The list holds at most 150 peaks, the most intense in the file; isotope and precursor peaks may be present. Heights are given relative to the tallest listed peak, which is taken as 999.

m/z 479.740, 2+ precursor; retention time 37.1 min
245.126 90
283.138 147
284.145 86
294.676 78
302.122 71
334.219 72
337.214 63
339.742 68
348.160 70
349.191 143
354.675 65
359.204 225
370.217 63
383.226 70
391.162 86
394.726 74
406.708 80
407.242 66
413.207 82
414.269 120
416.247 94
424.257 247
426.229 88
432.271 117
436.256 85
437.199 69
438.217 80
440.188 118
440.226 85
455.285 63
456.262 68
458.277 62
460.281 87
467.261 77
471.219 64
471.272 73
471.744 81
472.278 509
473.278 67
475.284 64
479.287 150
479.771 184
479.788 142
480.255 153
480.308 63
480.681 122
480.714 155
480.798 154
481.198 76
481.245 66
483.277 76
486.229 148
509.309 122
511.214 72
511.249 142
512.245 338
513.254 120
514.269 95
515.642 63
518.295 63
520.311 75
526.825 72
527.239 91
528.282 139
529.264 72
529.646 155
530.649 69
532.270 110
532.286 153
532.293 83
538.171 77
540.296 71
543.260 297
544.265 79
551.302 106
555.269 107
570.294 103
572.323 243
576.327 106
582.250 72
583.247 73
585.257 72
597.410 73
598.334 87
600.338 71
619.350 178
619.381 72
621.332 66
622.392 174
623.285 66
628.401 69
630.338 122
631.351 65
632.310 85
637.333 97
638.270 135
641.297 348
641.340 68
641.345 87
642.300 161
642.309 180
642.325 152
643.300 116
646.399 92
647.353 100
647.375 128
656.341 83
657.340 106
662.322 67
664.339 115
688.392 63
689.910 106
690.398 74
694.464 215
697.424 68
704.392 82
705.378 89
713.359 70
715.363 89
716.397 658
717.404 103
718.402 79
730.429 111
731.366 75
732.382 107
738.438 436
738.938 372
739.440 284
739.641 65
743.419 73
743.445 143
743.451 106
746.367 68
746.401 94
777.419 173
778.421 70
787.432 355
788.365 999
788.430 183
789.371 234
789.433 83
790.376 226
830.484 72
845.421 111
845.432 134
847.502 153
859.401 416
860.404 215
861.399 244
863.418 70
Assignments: 349.191 -> y3 +AMK; 641.297 -> y5 +EY; 788.365 -> y6 +F; 859.401 -> y7 +A; 623.285 -> y5-H2O; 642.300 -> y5 isotope; 643.300 -> y5 2nd isotope; 789.371 -> y6 isotope; 790.376 -> y6 2nd isotope; 860.404 -> y7 isotope
Rank 1: VAFEYAMK
Certainty: high
Modified residues: none
Intensity explained: 15%
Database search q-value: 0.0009
Source protein: 3-isopropylmalate dehydrogenase (leuB, A0AAX2R067)
Taxon: Phocaeicola dorei
Neutral mass: 957.465 Da

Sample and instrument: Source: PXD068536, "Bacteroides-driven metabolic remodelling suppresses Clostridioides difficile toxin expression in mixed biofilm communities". Biological source: Phocaeicola dorei CL02T00C15. Biofilms in SAB+ medium under anaerobic conditions; tryptic digestion; label-free nanoLC (C18 PepSep) coupled to timsTOF Pro in DDA-PASEF mode. Digestion was done with trypsin. Data acquired on timsTOF Pro.